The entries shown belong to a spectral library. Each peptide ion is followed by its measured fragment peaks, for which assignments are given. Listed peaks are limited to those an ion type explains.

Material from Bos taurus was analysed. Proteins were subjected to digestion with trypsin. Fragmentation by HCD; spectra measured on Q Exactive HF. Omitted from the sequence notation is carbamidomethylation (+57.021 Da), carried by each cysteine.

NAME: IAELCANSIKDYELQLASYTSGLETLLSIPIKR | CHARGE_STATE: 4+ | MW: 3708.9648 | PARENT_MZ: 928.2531
136.0757 -> I=264 imm Y
157.1337 -> I=351 a2
175.1187 -> I=246 y1
185.1282 -> I=682 b2
197.1275 -> I=67 TL-H2O internal
201.0869 -> I=122 AE internal
214.1546 -> I=76 LQ-CO internal
215.1386 -> I=84 TL internal
223.1080 -> I=70 SY-CO internal
242.1498 -> I=257 LQ internal
251.1019 -> I=95 SY internal
274.1234 -> I=60 LC internal
314.1709 -> I=602 b3
399.2598 -> I=64 a4
408.1381 -> I=65 DYE internal
427.2552 -> I=140 b4
474.1982 -> I=94 AELC internal
513.3496 -> I=1000 y4
536.2322 -> I=81 KDYE internal
626.4331 -> I=201 y5
658.3290 -> I=60 b6
670.4236 -> I=71 y12^2
713.4650 -> I=744 y6
713.9299 -> I=110 y13^2
754.3561 -> I=183 b13^2
755.3373 -> I=78 b7-NH3
764.4598 -> I=231 y14^2
772.3579 -> I=74 b7
810.9000 -> I=75 b14^2
826.5503 -> I=639 y7
841.3850 -> I=59 b8-H2O
842.3799 -> I=62 b8-NH3
845.9912 -> I=172 y15^2
866.4186 -> I=61 b15-NH3^2
874.9290 -> I=121 b15^2
889.5090 -> I=378 y16^2
916.5152 -> I=81 y17-NH3^2
925.0251 -> I=484 y17^2
939.6353 -> I=312 y8
954.4672 -> I=75 b9-H2O
981.5636 -> I=327 y18^2
1036.6012 -> I=58 y19-H2O^2
1037.0844 -> I=102 y19-NH3^2
1040.6826 -> I=478 y9
1045.6061 -> I=115 y19^2
1102.1486 -> I=58 y20^2
1102.6409 -> I=97 y20^2+i
1169.7235 -> I=527 y10
1215.6012 -> I=129 b11
1282.8087 -> I=126 y11
1339.8274 -> I=282 y12
1378.6509 -> I=86 b12
1426.8634 -> I=331 y13
1507.7083 -> I=230 b13
1527.9030 -> I=246 y14
1620.7924 -> I=123 b14
1778.0142 -> I=92 y16
//
Confidence in the match: 99%

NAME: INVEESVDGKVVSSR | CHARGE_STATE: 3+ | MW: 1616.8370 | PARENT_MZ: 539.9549
158.0922 -> I=131 y1-NH3
175.1193 -> I=1000 y1
200.1407 -> I=127 a2
211.1084 -> I=128 b2-NH3
228.1342 -> I=534 b2
349.1839 -> I=167 y3
448.2518 -> I=216 y4
517.2817 -> I=264 y10^2
581.8128 -> I=143 y11^2
637.3241 -> I=175 y12-H2O^2
646.3254 -> I=303 y12^2
695.8625 -> I=157 y13^2
696.3629 -> I=220 y13^2+i
732.4364 -> I=283 y7
752.8851 -> I=127 y14^2
847.4670 -> I=379 y8
1291.6487 -> I=128 y12
//
Confidence in the match: 99%

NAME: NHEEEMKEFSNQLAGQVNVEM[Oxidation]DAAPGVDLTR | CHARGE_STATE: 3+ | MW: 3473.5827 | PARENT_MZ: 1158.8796
175.1182 -> I=178 y1
235.0819 -> I=273 b2-NH3
252.1092 -> I=1000 b2
381.1513 -> I=320 b3
389.2501 -> I=463 y3
504.2763 -> I=276 y4
510.1922 -> I=235 b4
639.2382 -> I=453 b5
743.8054 -> I=132 b12-NH3^2
752.3139 -> I=139 b12^2
770.2633 -> I=375 b6
835.8600 -> I=141 b14-NH3^2
872.8867 -> I=158 b15^2
898.3710 -> I=139 b7
928.4061 -> I=160 b16-NH3^2
936.9170 -> I=144 b16^2
1027.4255 -> I=277 b8
1174.4854 -> I=211 b9
1602.7903 -> I=199 y15
1687.7664 -> I=144 b14
1858.8920 -> I=204 y18
//
Confidence in the match: 90%